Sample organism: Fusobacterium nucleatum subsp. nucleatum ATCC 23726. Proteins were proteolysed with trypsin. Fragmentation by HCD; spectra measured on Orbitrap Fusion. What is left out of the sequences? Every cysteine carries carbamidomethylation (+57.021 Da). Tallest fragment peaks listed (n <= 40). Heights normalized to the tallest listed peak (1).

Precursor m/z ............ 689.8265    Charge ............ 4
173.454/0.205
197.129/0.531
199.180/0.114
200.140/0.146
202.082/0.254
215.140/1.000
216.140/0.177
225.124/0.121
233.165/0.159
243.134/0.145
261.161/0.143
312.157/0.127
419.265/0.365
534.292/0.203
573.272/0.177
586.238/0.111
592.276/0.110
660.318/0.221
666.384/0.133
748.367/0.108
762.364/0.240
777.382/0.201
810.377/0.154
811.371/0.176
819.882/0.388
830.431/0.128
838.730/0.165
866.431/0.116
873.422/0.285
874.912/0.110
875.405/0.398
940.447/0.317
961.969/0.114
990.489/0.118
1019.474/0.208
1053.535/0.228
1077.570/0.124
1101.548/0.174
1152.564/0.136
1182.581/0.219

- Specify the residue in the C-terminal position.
  K, that is, lysine.

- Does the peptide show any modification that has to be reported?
  Modifications to report: none.

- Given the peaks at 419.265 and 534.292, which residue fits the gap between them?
  A difference of 115.027 is observed; it matches aspartate (D), residue mass 115.027.

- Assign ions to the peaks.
  m/z 419.27: y4
m/z 534.29: y5
m/z 777.38: y7
m/z 940.45: y8
m/z 1053.54: y9
m/z 1182.58: y10
m/z 660.32: y11 2+
m/z 762.36: y13 2+
m/z 819.88: y14 2+
m/z 961.97: y17 2+
m/z 1019.47: y18 2+
m/z 838.73: y22 3+
m/z 243.13: b2
m/z 990.49: b9
m/z 811.37: y14-NH3 2+
m/z 874.91: y15-H2O 2+
m/z 875.41: y15-NH3 2+
m/z 225.12: b2-H2O
m/z 312.16: b3-H2O
m/z 573.27: b5-H2O
m/z 873.42: b8-H2O
m/z 1101.55: b10-NH3
m/z 215.14: a2
m/z 202.08: internal-SN

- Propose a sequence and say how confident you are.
  1. EISNFKDGVQDGFHEIYNEDGSKK [99%]